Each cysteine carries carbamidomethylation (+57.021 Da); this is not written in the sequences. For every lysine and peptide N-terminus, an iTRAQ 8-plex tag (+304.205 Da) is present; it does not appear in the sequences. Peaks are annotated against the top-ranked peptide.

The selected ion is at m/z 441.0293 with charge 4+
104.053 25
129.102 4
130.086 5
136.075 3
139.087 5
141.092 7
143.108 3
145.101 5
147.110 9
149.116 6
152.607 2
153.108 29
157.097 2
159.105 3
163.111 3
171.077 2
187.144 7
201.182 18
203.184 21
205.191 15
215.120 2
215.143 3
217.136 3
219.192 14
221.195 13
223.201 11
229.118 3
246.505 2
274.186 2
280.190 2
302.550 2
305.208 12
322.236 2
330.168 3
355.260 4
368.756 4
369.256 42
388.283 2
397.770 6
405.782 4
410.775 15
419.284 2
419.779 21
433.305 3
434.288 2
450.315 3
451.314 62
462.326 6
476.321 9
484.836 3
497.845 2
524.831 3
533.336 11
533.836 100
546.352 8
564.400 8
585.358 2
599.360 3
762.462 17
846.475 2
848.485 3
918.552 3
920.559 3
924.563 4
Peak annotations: {"y_1 +K": 451.31, "y_2 +I": 564.40, "b_1++ +K": 369.26, "b_2++ +T": 419.78, "b_3++ +L": 476.32, "b_4++ +D": 533.84, "b_5++ +M": 599.36, "y_1-H2O": 433.31, "y_1-NH3": 434.29, "y_2-NH3++": 274.19, "b_2-H2O++": 410.78, "b_4-H2O++": 524.83, "int. LD": 229.12, "immonium M": 104.05, "tag ion": 305.21}
Possible identities:
1. KTLDMIK - 90%
2. KTLDMLK - 10%
Mods: only the fixed ones; Error: -6.6 ppm; Explained intensity: 51%; Backbone bonds with an ion: 6 of 6; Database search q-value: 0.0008; Precursor neutral mass: 1760.088 Da; Order not shown by the fragments: none

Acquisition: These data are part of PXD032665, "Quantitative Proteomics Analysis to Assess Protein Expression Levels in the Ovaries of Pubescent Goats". Organism: Capra hircus. The sample: strain: Anhui white goat; material: ovary; itraq mix: prepubertal and pubertal ovaries. The peptides result from digestion with trypsin. Data acquired on Q Exactive HF.